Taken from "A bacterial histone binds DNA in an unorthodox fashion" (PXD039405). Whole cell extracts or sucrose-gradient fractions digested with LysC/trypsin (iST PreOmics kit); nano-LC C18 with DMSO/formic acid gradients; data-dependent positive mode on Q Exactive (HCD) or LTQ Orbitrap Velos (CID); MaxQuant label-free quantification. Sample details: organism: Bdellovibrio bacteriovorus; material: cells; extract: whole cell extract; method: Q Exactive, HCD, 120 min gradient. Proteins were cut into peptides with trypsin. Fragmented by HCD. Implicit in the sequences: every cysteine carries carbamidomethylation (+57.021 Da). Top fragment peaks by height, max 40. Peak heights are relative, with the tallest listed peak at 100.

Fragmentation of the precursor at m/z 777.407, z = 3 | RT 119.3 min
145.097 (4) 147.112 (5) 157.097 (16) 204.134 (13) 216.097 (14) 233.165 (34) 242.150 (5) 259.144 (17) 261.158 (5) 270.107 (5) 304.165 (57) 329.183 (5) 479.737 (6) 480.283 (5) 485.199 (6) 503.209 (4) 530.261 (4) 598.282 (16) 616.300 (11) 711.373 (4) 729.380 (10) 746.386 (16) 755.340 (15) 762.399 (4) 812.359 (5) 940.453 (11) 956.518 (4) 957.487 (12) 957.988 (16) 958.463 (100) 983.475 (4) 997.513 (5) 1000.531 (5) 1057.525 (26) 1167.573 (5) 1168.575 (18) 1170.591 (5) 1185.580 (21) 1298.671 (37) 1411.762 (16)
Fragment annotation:
147.112 → y1 +K
204.134 → y2 +G
480.283 → y4 +YL
746.386 → y6 +HE
958.463 → y8 +PD
479.737 → y8++
1057.525 → y9 +V
1185.580 → y10 +Q
1298.671 → y11 +I
1411.762 → y12 +I
957.487 → y17++
157.097 → b2 +GV
304.165 → b3 +F
940.453 → y8-H2O
1167.573 → y10-H2O
1168.575 → y10-NH3
216.097 → internal-SQ
233.165 → internal-FI-CO
242.150 → internal-QI
261.158 → internal-FI
329.183 → internal-SQI
755.340 → internal-PDHEYL
957.988 → y17++ iso1
Peptide matches:
* GVFIGTESQIIQVPDHEYLGK: 0.99
Calculated monoisotopic mass: 2329.1954 Da
Bond coverage: 12 of 20
Species: Bdellovibrio bacteriovorus
Order not fixed by the main ion series: G1-V2, G5-Q9, P14-D15, H16-E17, Y18-L19